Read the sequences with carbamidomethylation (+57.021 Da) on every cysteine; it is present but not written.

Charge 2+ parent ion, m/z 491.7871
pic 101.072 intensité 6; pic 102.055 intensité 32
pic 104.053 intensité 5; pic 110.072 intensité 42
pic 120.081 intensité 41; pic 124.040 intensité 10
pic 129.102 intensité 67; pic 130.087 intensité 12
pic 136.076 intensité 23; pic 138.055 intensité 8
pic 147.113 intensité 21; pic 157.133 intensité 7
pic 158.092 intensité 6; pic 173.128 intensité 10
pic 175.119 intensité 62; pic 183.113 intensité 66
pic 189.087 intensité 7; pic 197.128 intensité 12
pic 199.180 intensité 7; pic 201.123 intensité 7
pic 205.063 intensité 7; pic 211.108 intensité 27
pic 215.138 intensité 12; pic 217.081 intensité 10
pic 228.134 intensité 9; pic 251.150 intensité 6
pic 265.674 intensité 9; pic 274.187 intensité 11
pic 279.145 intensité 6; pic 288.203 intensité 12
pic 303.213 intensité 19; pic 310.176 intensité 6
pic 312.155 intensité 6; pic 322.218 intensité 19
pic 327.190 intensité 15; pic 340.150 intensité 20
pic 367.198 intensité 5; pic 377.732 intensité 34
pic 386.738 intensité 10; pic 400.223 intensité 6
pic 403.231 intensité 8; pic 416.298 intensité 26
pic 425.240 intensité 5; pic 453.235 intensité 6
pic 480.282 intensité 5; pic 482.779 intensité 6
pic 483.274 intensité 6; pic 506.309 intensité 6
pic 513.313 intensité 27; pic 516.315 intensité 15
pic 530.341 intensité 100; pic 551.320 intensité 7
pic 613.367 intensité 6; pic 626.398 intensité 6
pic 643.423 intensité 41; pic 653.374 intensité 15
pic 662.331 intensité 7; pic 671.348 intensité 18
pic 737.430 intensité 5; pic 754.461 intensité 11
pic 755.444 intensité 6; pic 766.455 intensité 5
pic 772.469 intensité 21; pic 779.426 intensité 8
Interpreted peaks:
imm. Q	101.072
imm. E	102.055
y1-NH3+	158.092
y1+	175.119
a2+	183.113
b2+	211.108
internal-IN	228.134
y4++	265.674
y2+	303.213
a3+	312.155
y5++	322.218
b3+	340.150
y6-H2O++	377.732
y6++	386.738
y3+	416.298
a4+	425.240
b4+	453.235
p-H2O++	482.779
p-NH3++	483.274
y4-NH3+	513.313
y4+	530.341
y5-NH3+	626.398
y5+	643.423
y6-H2O+	754.461
y6-NH3+	755.444
y6+	772.469
Proposed sequence: [Gln->pyro-Glu]-QVEINLKR, firm
Modifications: cyclisation to pyroglutamate on the N-terminus; Molecular formula: C43H75N13O13; Theoretical neutral mass: 981.5607 Da; Share of listed intensity explained: 55%; Bonds covered: 6 of 7; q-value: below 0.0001; Source protein: Leucine-rich repeat-containing protein 7 (Lrrc7, Q80TE7); Species: Mus musculus

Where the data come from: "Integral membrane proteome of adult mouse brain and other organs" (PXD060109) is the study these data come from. Biological source: Mus musculus. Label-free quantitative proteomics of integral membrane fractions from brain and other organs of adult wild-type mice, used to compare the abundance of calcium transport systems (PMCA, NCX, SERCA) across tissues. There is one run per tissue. Experimental condition: genotype: wild type; material: forebrain; extract: integral membrane fraction (carbonate-extracted); time: adult. enzyme=trypsin.